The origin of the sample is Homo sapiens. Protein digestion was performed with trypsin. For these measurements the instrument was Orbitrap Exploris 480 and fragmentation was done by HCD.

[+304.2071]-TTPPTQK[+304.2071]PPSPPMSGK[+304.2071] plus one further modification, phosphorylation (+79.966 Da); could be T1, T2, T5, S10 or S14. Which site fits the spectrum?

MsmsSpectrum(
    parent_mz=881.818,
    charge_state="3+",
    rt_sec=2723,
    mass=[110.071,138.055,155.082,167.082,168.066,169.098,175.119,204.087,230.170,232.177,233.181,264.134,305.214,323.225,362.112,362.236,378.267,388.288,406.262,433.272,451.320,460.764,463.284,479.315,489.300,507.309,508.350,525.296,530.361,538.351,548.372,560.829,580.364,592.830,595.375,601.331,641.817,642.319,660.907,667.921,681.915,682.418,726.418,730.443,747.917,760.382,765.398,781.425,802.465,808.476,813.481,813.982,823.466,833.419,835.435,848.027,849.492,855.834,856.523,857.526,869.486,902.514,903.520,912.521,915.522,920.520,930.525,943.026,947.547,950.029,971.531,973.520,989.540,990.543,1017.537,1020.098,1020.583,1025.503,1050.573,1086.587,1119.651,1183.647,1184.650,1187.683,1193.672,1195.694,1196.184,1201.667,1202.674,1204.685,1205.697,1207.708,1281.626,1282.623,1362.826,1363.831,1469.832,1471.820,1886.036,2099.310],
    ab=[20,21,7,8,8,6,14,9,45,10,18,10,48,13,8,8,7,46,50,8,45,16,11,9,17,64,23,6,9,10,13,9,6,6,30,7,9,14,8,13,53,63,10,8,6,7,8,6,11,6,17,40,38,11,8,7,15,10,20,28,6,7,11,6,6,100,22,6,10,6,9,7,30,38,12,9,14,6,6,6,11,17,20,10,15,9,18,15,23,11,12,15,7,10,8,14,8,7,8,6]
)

On the basis of y3+ at 595.375, y5+ at 823.466 and y6+ at 920.520, the site that fits is S10, not S14. The ions b7++ at 681.915, b5+ at 802.465 and b6+ at 930.525 fit S10 and not T5. Placement on S10 fits b2+ at 507.309, b7++ at 681.915 and b6+ at 930.525; placement on T2 does not. site: S10 | peptide: [+304.2071]-TTPPTQK[+304.2071]PPS[+79.9663]PPMSGK[+304.2071].

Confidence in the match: secure
Peak identities: 920.52: y6+, 507.31: b2+, 682.42: b7++ isotope, 681.92: b7++, 406.26: b1+, 305.21: tag ion, 451.32: y1+, 823.47: y5+, 595.38: y3+, 989.54: y7-H3PO4+, 930.53: b6+, 1184.65: y9-H3PO4+ isotope, 856.52: int PPTQK[+304.2071], 1183.65: y9-H3PO4+, 489.30: b2-H2O+, 813.48: b10-H3PO4++, 460.76: y6++, 802.47: b5+, 726.42: y4+, 1282.62: y9+ isotope, 479.32: a2+, 362.11: int PPS[+79.9663], 730.44: b8++, 1362.83: b7+, 902.51: y6-H2O+, 1281.63: y9+, 378.27: a1+, 808.48: y10-H3PO4++, 1086.59: y8-H3PO4+